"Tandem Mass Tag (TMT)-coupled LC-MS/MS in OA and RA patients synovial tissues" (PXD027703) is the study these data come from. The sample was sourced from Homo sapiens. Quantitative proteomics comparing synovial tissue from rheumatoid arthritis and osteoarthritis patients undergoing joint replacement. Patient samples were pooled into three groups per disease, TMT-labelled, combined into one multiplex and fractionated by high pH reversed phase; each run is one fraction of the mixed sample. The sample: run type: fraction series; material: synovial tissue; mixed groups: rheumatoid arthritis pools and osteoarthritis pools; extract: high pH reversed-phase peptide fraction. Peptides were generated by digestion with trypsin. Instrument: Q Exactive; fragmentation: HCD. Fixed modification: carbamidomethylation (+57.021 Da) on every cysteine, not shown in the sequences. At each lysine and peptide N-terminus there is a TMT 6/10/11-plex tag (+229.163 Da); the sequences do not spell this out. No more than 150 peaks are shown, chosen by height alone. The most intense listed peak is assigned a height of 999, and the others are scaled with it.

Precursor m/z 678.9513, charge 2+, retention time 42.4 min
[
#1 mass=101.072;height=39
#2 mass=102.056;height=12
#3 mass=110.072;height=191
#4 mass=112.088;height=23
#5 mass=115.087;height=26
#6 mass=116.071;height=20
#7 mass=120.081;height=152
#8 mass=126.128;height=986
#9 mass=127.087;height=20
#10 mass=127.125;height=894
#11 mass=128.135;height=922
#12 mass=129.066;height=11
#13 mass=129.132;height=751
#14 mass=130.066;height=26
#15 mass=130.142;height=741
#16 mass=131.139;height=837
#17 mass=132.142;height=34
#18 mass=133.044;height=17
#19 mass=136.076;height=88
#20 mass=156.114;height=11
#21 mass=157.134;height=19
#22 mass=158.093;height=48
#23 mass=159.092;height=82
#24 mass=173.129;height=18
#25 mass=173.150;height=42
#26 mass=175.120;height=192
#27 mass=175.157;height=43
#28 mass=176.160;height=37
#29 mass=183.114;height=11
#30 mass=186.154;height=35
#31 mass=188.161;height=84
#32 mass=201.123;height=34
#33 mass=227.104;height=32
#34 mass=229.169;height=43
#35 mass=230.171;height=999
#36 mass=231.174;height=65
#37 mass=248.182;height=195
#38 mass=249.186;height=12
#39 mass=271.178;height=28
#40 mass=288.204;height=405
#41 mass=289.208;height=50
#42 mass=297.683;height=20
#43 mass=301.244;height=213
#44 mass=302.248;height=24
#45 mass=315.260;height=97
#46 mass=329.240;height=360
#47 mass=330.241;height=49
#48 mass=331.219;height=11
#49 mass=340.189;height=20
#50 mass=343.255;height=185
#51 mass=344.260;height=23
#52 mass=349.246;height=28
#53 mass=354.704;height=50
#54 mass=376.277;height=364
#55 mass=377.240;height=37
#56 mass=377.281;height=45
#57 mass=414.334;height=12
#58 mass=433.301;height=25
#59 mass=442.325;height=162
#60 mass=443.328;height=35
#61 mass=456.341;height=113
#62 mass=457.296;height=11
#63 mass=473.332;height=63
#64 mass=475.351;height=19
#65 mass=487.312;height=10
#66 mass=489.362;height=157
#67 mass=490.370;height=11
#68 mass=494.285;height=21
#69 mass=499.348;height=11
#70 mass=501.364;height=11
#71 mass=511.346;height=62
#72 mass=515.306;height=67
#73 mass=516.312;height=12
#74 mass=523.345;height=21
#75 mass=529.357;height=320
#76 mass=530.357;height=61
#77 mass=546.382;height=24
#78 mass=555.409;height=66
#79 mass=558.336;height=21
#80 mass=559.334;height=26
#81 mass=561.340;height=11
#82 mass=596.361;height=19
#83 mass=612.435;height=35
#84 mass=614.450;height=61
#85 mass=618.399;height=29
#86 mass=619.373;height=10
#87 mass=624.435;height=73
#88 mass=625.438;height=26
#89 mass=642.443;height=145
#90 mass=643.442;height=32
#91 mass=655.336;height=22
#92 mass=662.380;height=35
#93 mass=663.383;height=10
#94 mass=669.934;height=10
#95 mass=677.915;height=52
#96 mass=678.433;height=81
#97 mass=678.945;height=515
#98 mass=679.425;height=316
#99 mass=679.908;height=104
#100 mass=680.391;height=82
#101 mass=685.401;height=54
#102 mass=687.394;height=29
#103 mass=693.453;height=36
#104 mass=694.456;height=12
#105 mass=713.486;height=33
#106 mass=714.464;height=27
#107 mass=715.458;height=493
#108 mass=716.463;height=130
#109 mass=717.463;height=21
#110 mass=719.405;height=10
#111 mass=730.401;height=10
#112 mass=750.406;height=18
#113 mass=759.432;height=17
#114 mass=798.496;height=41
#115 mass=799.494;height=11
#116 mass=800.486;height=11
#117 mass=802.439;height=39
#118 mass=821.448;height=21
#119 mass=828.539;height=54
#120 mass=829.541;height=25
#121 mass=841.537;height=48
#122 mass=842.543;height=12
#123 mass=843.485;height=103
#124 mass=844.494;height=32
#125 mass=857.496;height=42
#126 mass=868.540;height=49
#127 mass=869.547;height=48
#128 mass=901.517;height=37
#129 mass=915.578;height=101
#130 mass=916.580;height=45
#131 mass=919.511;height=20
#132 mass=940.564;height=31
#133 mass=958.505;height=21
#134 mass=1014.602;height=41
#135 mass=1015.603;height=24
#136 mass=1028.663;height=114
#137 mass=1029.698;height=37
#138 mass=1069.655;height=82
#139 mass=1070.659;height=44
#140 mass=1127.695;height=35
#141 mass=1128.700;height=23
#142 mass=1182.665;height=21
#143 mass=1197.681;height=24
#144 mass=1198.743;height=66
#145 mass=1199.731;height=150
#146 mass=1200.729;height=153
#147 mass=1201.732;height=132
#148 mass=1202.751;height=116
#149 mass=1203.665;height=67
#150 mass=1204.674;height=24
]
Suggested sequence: VISLPELK
How sure: high
Modified residues: only the fixed ones
Molecular formula: C58[13C]8H115N11[15N]2O16
Mass error: +6.4 ppm
Intensity explained: 61%
Bonds covered: 7 of 7
Protein match: SPARC-related modular calcium-binding protein 1 (SMOC1, Q9H4F8)
Protein positions: 415-422
Species: Homo sapiens
Precursor neutral mass: 1355.888 Da
Residues whose order the peaks leave open: none
Labelled peaks:
102.056: imm(E)
126.128: reporter ion
127.125: reporter ion
128.135: reporter ion
129.132: reporter ion
130.142: reporter ion
131.139: reporter ion
132.142: reporter ion M+1
230.171: whole tag
231.174: whole tag M+1
301.244: a1
302.248: a1 M+1
329.240: b1
330.241: b1 M+1
340.189: LPE internal
376.277: y1
377.281: y1 M+1
414.334: a2
442.325: b2
443.328: b2 M+1
489.362: y2
501.364: a3
511.346: b3-H2O
529.357: b3
530.357: b3 M+1
614.450: a4
618.399: y3
624.435: b4-H2O
625.438: b4-H2O M+1
642.443: b4
643.442: b4 M+1
715.458: y4
716.463: y4 M+1
717.463: y4 M+2
828.539: y5
829.541: y5 M+1
868.540: b6
869.547: b6 M+1
915.578: y6
916.580: y6 M+1
1028.663: y7
Another precursor seems to contribute: VADIGLAAWGR, charge 2, m/z 679.40; its peaks: y1 175.120, b3 515.306, y7 730.401, b6 798.496, y8 843.485, b8 940.564